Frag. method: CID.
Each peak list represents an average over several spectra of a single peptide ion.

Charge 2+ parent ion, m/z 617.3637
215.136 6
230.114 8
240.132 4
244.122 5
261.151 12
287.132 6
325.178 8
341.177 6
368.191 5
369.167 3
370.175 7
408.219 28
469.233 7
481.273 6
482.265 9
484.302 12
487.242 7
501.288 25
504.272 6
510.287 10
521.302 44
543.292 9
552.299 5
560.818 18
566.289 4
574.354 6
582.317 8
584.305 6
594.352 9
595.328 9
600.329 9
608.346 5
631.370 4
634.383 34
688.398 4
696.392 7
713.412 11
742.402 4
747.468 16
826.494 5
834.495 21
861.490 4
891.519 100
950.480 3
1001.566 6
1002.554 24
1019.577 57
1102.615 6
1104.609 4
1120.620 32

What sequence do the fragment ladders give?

Converting the precursor at m/z 617.3637 (2+) to neutral mass gives 1232.713 Da.

Series: y; read from: C-terminus; start: water plus a proton (19.018):
y2 261.151: +242.133 = perhaps E + L/I, or K + N (order unknown)
y3 408.219: +147.068 = F
y4 521.302: +113.083 = L/I
y5 634.383: +113.081 = L/I
y6 747.468: +113.085 = L/I
y7 834.495: +87.027 = S
y8 891.519: +57.024 = G
y9 1019.577: +128.058 = Q
y10 1120.620: +101.043 = T
Spacing between the final y ion and MH+: 113.10 = L/I

Starting from a proton (1.007), the b series reads from the N-terminus:
b2 215.136: +214.129 = perhaps L/I + T (order unknown)
b(n) 487.242: +272.106 = a gap, not read here
b(n) 600.329: +113.087 = L/I
b(n) 713.412: +113.083 = L/I
b(n) 826.494: +113.082 = L/I
Last b ion to whole peptide (MH+, less water): 389.22 = a gap, not read here

What the steps support is LTQGSLLLF(242.133 Da); they leave the rest open. L stands for leucine or isoleucine, which have the same mass.

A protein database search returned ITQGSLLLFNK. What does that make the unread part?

242.133 = NK (calculated 242.138)
Whole peptide: calculated 1232.713 Da, measured 1232.713.

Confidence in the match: very high
Ions assigned: {"b(2)": 215.136, "internal-TQ": 230.114, "y(2)-NH3": 244.122, "y(2)": 261.151, "internal-TQG": 287.132, "b(3)-H2O": 325.178, "y(3)": 408.219, "b(5)-H2O": 469.233, "b(5)": 487.242, "y(9)-H2O²⁺": 501.288, "y(4)-NH3": 504.272, "y(9)²⁺": 510.287, "y(4)": 521.302, "y(10)-NH3²⁺": 552.299, "y(10)²⁺": 560.818, "b(6)-H2O": 582.317, "b(6)": 600.329, "precursor-H2O²⁺": 608.346, "y(5)": 634.383, "b(7)-NH3": 696.392, "b(7)": 713.412, "y(6)": 747.468, "b(8)": 826.494, "y(7)": 834.495, "y(8)": 891.519, "y(9)-H2O": 1001.566, "y(9)-NH3": 1002.554, "y(9)": 1019.577, "y(10)-H2O": 1102.615, "y(10)": 1120.620}